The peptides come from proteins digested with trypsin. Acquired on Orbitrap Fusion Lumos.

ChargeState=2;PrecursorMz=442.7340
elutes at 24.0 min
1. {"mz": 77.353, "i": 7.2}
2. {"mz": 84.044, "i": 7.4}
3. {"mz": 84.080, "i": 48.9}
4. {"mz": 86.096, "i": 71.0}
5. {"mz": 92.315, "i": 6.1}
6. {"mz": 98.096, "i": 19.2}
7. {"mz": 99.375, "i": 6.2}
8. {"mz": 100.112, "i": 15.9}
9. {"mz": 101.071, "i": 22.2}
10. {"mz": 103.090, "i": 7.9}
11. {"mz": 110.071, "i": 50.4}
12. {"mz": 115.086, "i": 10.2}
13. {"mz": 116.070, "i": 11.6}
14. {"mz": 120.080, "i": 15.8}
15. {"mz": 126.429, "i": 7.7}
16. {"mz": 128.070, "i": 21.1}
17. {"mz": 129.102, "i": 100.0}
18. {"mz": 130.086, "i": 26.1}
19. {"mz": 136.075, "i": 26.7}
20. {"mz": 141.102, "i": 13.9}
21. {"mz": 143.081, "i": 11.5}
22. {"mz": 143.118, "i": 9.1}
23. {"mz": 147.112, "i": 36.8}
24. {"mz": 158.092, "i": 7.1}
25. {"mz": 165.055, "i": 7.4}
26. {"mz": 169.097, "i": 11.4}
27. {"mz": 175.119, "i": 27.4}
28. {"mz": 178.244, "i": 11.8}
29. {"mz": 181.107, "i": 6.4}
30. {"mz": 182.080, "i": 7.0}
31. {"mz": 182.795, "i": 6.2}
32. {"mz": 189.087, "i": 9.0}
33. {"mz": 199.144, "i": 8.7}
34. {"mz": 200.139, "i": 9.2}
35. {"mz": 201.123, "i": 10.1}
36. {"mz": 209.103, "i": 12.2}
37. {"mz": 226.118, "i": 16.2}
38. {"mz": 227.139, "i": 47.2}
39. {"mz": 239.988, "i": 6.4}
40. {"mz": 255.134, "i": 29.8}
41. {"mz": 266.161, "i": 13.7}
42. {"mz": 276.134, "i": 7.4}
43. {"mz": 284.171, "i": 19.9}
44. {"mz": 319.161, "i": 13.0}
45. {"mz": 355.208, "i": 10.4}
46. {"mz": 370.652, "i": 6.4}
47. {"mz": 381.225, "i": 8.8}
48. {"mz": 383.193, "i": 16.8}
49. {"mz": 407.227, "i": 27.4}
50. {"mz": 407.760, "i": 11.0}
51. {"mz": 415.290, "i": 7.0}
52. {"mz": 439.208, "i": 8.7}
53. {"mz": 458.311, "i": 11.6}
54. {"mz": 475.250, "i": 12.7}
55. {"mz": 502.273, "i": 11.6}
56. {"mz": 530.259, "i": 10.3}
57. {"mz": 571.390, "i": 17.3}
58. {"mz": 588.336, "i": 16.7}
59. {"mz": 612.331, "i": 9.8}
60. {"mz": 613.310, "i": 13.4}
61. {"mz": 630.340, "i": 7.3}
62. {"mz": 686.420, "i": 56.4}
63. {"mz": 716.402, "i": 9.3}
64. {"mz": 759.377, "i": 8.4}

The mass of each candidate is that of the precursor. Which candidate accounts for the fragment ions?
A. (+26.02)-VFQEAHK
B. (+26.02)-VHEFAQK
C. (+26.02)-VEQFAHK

Pick C, (+26.02)-VEQFAHK. Count of matched b and y ions: 5 for A, 2 for B and 9 for C.

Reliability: fairly high, 90%
Interpreted peaks: 129.102 [y1-H2O], 110.071 [immonium H], 84.080 [immonium K-NH3], 227.139 [a2], 147.112 [y1], 255.134 [b2], 130.086 [y1-NH3], 101.071 [immonium Q], 284.171 [y2], 98.096 [a1], 383.193 [b3], 120.080 [immonium F], 266.161 [y2-H2O], 613.310 [y5-NH3], 502.273 [y4], 355.208 [y3], 530.259 [b4], 759.377 [y6], 84.044 [immonium E-H2O], 630.340 [y5]